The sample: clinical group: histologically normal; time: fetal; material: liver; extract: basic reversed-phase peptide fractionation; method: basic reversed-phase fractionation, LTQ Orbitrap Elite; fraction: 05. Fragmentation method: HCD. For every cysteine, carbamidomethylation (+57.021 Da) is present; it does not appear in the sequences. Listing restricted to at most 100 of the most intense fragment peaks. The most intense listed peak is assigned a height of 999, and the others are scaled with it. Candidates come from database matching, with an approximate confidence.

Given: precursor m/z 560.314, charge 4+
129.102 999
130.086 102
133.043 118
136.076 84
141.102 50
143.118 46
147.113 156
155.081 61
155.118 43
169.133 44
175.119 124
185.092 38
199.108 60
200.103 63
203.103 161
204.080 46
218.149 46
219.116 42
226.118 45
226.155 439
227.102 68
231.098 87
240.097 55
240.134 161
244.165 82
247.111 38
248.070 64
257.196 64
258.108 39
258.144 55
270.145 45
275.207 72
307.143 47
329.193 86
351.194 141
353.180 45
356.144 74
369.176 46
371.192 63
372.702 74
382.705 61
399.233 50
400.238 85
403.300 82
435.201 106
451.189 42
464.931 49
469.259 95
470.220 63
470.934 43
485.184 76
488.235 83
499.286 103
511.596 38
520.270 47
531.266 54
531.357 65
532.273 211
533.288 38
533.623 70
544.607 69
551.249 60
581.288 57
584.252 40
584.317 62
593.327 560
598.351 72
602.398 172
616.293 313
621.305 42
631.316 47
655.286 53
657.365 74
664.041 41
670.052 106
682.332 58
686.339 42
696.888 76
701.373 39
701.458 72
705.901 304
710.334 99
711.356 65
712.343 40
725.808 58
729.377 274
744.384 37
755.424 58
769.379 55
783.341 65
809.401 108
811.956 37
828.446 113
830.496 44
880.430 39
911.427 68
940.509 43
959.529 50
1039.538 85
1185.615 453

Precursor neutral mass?
2237.227 Da, where the mass equals 4 times (m/z − 1.00728).

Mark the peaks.
  147.11 y1+ +K
  275.21 y2+ +K
  403.30 y3+ +K
  531.36 y4+ +Q
  602.40 y5+ +A
  701.46 y6+ +V
  593.33 y10++
  657.37 y11++ +K
  705.90 y12++ +P
  470.93 y12+++
  755.42 y13++ +V
  670.05 y17+++
  231.10 b2+ +TE
  488.24 b4+ +KE
  616.29 b5+ +Q
  729.38 b6+ +I
  828.45 b7+ +V
  769.38 b13++
  129.10 y1-H2O+
  130.09 y1-NH3+
  257.20 y2-H2O+
  584.32 y10-H2O++
  696.89 y12-H2O++
  470.22 b4-H2O+
  711.36 b6-H2O+
  712.34 b6-NH3+
  203.10 a2+
  353.18 int(EQI-H2O)
  356.14 int(PEE)
  371.19 int(EQI)
  485.18 int(PEEE)
  499.29 int(KEQI)
  581.29 int(PKPEE)
  584.25 int(PEEEV)
  710.33 int(PKPEEE)

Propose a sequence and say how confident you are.
TEKEQIVPKPEEEVAQKKK - high